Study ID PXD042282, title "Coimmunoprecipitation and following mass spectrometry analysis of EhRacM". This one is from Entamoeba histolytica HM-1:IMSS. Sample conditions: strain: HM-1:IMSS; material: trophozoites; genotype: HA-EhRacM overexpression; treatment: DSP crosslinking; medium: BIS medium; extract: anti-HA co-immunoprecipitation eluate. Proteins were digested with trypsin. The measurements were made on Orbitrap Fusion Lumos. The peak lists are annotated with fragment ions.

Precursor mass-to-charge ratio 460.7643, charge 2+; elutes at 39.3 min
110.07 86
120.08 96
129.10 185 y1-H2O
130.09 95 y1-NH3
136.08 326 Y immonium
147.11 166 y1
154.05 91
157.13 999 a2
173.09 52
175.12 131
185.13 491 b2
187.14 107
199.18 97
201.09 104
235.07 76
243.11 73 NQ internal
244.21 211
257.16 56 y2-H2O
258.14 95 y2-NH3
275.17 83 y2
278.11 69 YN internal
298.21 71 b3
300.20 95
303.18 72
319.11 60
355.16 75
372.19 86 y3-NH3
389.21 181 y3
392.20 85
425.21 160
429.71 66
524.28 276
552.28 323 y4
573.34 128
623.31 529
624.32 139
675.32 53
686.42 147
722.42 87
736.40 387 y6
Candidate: ALIAYNQK [99%]
Mass error: +1.4 ppm; Backbone bonds with an ion: 6 of 7; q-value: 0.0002; Stretches of unproven order: A1-L2